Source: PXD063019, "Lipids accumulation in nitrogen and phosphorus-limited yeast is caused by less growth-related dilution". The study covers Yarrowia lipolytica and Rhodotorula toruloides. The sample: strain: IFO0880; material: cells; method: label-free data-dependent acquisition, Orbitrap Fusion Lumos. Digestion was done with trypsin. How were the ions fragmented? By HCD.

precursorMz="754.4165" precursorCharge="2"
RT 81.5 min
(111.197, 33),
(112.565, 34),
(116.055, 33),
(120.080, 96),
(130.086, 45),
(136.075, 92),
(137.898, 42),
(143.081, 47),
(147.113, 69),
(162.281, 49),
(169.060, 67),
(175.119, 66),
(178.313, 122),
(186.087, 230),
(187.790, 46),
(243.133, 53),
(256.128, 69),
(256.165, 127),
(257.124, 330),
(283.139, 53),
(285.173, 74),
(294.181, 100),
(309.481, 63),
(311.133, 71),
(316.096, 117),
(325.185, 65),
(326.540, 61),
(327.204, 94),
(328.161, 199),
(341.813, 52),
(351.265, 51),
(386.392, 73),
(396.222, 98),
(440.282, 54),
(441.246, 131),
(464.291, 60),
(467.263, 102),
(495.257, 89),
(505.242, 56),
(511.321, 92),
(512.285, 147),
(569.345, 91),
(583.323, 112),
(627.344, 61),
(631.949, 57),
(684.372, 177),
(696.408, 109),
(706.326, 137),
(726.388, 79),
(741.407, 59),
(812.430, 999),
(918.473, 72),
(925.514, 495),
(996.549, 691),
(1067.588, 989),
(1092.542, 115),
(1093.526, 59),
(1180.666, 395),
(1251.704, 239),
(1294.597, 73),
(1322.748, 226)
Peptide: GQAALAALGAGYGLFK
Assignment confidence: 0.99
Modifications: none | Theoretical neutral mass: 1506.8195 Da | Mass error: -0.7 ppm | Bonds covered: 12 of 15
Assignments: 147.11 [y1]; 294.18 [y2]; 464.29 [y4]; 627.34 [y5]; 684.37 [y6]; 812.43 [y8]; 925.51 [y9]; 996.55 [y10]; 1067.59 [y11]; 1180.67 [y12]; 1251.70 [y13]; 1322.75 [y14]; 186.09 [b2]; 257.12 [b3]; 328.16 [b4]; 441.25 [b5]; 512.29 [b6]; 583.32 [b7]; 696.41 [b8]; 130.09 [y1-NH3]; 169.06 [b2-NH3]; 311.13 [b4-NH3]; 495.26 [b6-NH3]; 143.08 [internal-AA]; 256.17 [internal-AAL]; 327.20 [internal-AALA]; 120.08 [immonium F]; 136.08 [immonium Y]